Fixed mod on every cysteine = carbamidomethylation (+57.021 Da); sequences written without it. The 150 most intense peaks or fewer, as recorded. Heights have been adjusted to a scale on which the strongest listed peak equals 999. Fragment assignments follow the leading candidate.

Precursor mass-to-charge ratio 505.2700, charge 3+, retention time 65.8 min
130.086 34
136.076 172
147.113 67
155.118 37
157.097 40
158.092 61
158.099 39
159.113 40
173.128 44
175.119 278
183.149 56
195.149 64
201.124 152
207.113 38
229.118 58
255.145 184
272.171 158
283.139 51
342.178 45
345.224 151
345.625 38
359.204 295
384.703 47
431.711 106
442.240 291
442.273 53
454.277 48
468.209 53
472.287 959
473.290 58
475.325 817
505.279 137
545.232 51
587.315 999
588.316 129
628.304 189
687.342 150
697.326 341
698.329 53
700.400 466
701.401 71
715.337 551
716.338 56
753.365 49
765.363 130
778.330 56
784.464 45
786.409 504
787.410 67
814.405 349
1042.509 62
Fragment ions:
| m/z | ion |
|---|---|
| 175.119 | y1 +R |
| 272.171 | y2 +P |
| 359.204 | y3 +S |
| 472.287 | y4 +L |
| 587.315 | y5 +D |
| 700.400 | y6 +L |
| 442.240 | b4 |
| 628.304 | b6 +GE |
| 715.337 | b7 +S |
| 814.405 | b8 +V |
| 1042.509 | b10 +LD |
| 158.092 | y1-17 |
| 255.145 | y2-17 |
| 342.178 | y3-17 |
| 454.277 | y4-18 |
| 697.326 | b7-18 |
| 687.342 | a7 |
| 786.409 | a8 |
| 173.128 | int. LS-28 |
| 201.124 | int. LS |
| 229.118 | int. LD |
| 473.290 | y4 13C |
| 588.316 | y5 13C |
| 698.329 | b7-18 13C |
| 701.401 | y6 13C |
| 716.338 | b7 13C |
| 787.410 | a8 13C |
Putative peptide: GLRDGESVLDLSPR - near certain
Chemical formula: C63H108N20O23 | Monoisotopic mass: 1512.7896 Da | Precursor error: -1.0 ppm | Cleavages seen: 9 of 13 | Protein: Malic enzyme (KK1_016168, A0A151T3P8) | Measured neutral mass: 1512.788 Da | Stretches of unproven order: G1-D4, G5-E6

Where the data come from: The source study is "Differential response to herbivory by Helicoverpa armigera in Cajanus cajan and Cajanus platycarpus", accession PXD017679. The sample analysed here came from Cajanus cajan. Leaf proteomes of pod borer susceptible Cajanus cajan and resistant wild relative Cajanus platycarpus are compared after Helicoverpa armigera herbivory. The design likely includes control and herbivore-fed leaves at time points such as 96 h. Experimental condition: material: leaf. Enzymatic digestion was performed using trypsin. The mass spectrometer used for acquisition was Q Exactive HF.